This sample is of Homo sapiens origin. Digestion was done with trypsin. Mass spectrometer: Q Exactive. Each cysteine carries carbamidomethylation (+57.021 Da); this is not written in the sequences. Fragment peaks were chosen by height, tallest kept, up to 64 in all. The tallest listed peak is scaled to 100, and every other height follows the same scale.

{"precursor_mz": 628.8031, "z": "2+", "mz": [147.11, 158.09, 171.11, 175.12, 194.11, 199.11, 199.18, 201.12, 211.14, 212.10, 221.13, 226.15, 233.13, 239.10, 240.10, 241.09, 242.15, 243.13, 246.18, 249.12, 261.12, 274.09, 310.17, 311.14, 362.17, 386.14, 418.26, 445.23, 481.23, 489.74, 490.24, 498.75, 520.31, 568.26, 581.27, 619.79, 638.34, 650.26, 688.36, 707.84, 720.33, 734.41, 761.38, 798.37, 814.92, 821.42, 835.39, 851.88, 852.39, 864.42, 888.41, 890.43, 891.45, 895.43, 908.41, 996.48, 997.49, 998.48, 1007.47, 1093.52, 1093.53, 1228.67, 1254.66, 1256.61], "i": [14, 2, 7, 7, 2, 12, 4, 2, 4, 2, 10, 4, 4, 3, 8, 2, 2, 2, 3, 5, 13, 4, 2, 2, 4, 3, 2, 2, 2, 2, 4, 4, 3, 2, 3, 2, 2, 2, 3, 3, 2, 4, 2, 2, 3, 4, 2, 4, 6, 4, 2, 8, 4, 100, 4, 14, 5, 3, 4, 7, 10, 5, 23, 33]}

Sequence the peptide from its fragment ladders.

Precursor (2+) at m/z 628.8031: neutral mass 1255.592 Da.

y ladder, starting at 19.018 for water plus a proton, read from the C-terminus:
y1 147.11: +128.09 = K
y2 246.18: +99.07 = V
y(n) 798.37: +552.19 = a gap, left open
y(n) 895.43: +97.06 = P
y(n) 996.48: +101.05 = T
y(n) 1093.53: +97.05 = P
Last y ion to whole peptide (MH+): 163.07 = Y

Starting from a proton (1.007), the b series reads from the N-terminus:
b2 261.12: +260.11 = a gap consistent with L/I + M(+15.99), or P + Y
b3 362.17: +101.05 = T

Reading, N- to C-terminus: YPTP<gap 552.19>VK (unresolved stretches are given as masses).

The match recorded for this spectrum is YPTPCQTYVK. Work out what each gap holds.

- C(cam)QTY: calculated 552.200, observed 552.19
Its calculated mass is 1255.591 Da, and the precursor gives 1255.592.

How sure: 99%
Ions assigned: 147.11 (y1), 171.11 (int PT-CO), 199.11 (int PT), 233.13 (a2), 246.18 (y2), 261.12 (b2), 362.17 (b3), 489.74 (y8-H2O(2+)), 498.75 (y8(2+)), 650.26 (int PCQTY), 798.37 (y6), 895.43 (y7), 996.48 (y8), 1093.53 (y9)